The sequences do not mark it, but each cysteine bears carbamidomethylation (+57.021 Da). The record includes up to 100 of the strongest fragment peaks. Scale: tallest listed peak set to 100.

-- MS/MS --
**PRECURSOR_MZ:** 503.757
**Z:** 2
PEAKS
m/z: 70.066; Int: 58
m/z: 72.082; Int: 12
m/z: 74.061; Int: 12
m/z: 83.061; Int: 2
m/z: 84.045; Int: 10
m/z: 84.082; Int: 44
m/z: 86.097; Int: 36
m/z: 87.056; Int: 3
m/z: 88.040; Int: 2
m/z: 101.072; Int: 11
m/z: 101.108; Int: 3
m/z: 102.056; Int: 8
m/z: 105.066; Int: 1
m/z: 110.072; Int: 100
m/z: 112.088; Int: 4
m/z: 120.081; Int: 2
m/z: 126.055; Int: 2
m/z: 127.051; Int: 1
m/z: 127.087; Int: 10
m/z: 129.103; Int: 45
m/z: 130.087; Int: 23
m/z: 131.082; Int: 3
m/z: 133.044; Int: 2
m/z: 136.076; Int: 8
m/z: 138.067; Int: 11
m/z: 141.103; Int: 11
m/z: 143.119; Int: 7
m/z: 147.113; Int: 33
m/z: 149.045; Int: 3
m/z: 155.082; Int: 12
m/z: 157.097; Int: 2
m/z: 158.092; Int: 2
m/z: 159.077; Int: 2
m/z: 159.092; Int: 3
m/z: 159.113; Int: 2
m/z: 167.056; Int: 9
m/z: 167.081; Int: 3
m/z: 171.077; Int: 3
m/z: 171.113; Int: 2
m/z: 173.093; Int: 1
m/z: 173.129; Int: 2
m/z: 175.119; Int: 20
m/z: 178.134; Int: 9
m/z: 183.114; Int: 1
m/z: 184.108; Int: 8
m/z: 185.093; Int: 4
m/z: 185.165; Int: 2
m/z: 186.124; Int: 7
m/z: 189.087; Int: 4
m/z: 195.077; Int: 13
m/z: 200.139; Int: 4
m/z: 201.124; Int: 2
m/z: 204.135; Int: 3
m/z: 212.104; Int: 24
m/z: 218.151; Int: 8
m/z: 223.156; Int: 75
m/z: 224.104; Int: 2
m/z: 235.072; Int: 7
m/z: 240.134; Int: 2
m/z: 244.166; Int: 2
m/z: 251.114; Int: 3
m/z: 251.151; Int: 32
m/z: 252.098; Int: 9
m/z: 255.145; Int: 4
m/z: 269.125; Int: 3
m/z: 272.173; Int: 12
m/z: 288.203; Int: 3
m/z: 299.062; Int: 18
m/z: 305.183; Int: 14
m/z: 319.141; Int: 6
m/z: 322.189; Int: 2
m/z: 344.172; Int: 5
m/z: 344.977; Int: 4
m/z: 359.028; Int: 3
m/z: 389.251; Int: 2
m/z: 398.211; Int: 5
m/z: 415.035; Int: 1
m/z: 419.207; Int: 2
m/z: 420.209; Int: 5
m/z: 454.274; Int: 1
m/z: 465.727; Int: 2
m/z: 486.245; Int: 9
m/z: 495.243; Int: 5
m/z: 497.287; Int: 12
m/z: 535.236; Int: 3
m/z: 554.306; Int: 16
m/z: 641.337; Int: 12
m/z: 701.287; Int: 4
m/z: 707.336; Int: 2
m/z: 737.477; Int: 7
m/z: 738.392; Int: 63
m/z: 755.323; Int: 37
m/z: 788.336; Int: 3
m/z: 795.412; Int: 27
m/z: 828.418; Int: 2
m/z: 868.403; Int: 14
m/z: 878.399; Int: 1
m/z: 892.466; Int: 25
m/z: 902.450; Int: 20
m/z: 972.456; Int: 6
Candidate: NPGPSGPQPR 99%
Chemical formula: C42H67N15O14; Monoisotopic mass: 1005.4992 Da; Explained intensity: 31%; Cleavages seen: 8 of 9; Residues whose order the peaks leave open: P7-Q8
Annotation:
y1 +R: 175.119
y2 +P: 272.173
y4 +PQ: 497.287
y5 +G: 554.306
y6 +S: 641.337
y7 +P: 738.392
y8 +G: 795.412
y8 2+: 398.211
y9 +P: 892.466
b2 +NP: 212.104
b3 +G: 269.125
y1-NH3: 158.092
y2-NH3: 255.145
b2-NH3: 195.077
b3-H2O: 251.114
b3-NH3: 252.098
a1: 87.056
a2: 184.108
prec-NH3 2+: 495.243
Imm-P: 70.066
Imm-Q-NH3: 84.045
Imm-Q: 101.072
Imm-R-NH3: 112.088

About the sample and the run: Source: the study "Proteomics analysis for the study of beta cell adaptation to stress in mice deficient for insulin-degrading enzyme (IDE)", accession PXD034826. Taxonomy: Mus musculus. Recorded for this sample: strain: NOD; material: pancreatic islets. Proteolysis: trypsin. The peptides were measured on timsTOF. Processing: isotope clusters collapsed and converted to charge 1; other peaks left as measured.